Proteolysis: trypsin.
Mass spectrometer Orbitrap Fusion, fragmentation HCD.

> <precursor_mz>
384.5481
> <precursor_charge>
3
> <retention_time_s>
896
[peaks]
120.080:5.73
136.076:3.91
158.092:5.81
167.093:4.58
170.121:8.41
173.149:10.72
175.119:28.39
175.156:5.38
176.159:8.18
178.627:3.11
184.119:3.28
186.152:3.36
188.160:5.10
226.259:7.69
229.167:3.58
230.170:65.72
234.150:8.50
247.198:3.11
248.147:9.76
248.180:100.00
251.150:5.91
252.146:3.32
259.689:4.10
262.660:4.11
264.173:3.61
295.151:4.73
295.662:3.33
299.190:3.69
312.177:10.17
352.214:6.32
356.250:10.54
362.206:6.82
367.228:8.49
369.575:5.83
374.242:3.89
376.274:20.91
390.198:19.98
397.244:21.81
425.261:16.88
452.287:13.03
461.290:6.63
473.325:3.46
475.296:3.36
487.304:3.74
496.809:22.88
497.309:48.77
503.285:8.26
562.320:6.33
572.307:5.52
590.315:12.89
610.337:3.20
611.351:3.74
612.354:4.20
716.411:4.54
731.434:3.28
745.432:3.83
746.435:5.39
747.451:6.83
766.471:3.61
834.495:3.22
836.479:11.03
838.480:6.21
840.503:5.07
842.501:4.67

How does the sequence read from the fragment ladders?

The precursor's neutral mass is 1150.622 Da, given m/z 384.5481 and charge 3+.

Stepping through the y ions from the C-terminus, beginning from water plus a proton (19.018):
y1 175.119: +156.101 = R
y2 312.177: +137.058 = H
y3 425.261: +113.084 = L/I
y4 562.320: +137.059 = H
From the end of the y ladder to the whole peptide (MH+): 589.31 = a gap, left open

Start at 1.007 (a proton) and follow the b series from the N-terminus:
b1 390.198: +389.191 = C(+57.02) with the terminal +229.16
b2 503.285: +113.087 = L/I
b3 590.315: +87.030 = S

For the matched peptide, (+229.16)-C(+57.02)ISHLHR, the calculated mass is 1150.623 Da. The ladders do not distinguish L from I.

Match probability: 99%
Annotated peaks: 158.092 y1-NH3; 175.119 y1; 230.170 cleaved tag; 295.151 y2-NH3; 312.177 y2; 362.206 a1; 390.198 b1; 425.261 y3; 503.285 b2; 562.320 y4; 572.307 b3-H2O; 590.315 b3